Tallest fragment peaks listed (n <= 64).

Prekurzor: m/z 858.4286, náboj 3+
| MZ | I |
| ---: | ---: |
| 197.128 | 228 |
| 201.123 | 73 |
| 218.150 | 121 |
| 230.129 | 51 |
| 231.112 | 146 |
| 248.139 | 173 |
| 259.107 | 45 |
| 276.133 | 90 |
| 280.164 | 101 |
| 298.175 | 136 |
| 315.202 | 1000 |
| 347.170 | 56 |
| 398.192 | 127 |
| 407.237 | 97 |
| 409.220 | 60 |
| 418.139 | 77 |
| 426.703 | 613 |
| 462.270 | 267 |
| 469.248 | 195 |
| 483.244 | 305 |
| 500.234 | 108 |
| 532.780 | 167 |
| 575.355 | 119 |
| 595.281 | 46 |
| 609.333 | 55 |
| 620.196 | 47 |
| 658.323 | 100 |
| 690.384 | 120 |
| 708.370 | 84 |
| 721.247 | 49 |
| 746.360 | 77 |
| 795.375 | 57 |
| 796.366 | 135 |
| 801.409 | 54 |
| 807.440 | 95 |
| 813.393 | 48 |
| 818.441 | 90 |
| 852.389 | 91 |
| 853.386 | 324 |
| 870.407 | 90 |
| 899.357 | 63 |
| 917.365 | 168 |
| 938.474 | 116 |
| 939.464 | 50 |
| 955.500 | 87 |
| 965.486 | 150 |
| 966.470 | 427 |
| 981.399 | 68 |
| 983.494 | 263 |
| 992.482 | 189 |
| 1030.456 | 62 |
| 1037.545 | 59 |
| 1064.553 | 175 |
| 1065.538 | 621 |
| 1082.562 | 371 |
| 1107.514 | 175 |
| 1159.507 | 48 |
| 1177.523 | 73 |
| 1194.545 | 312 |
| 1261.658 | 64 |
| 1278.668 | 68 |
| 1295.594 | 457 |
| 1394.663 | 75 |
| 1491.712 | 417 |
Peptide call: QFASLEHGIVPVTSDC[+71.0371]QDLFPAK
Probability: 90%
Theoretical neutral mass: 2572.2632 Da | Precursor error: +0.3 ppm | Source protein: THO complex subunit 5 homolog (Thoc5, Q8BKT7) | Location: 492-514 | Protein's organism: Mus musculus | Observed mass: 2572.264 Da | Order taken from the database: Q1-F2, S4-H7, A22-K23
Interpreted peaks:
* 197.128 = VP internal
* 201.123 = y2-NH3
* 218.150 = y2
* 248.139 = a2
* 259.107 = b2-NH3
* 276.133 = b2
* 298.175 = y3-NH3
* 315.202 = y3
* 347.170 = b3
* 398.192 = b7-H2O++
* 407.237 = HGIV internal
* 418.139 = DC[+71.0371]Q internal
* 426.703 = b8-H2O++
* 462.270 = y4
* 483.244 = b9-H2O++
* 500.234 = PVTSD internal
* 532.780 = b10-H2O++
* 575.355 = y5
* 658.323 = b6-H2O
* 690.384 = y6
* 746.360 = y13++
* 795.375 = b7-H2O
* 796.366 = b7-NH3
* 801.409 = y7-NH3
* 813.393 = b7
* 818.441 = y7
* 853.386 = b8-NH3
* 870.407 = b8
* 955.500 = a9
* 965.486 = b9-H2O
* 966.470 = b9-NH3
* 983.494 = b9
* 992.482 = y8
* 1064.553 = b10-H2O
* 1065.538 = b10-NH3
* 1082.562 = b10
* 1107.514 = y9
* 1177.523 = y10-NH3
* 1194.545 = y10
* 1261.658 = b12-NH3
* 1295.594 = y11
* 1394.663 = y12
* 1491.712 = y13

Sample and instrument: Sample origin: Mus musculus. Recorded for this sample: strain: Pkd1 flox/flox; Pax8rtTA; TetOCre; material: primary kidney cell culture; extract: anti-Anks3 immunoprecipitate, 75 kDa gel band. The protease used was trypsin. Acquisition was done on Q Exactive Plus.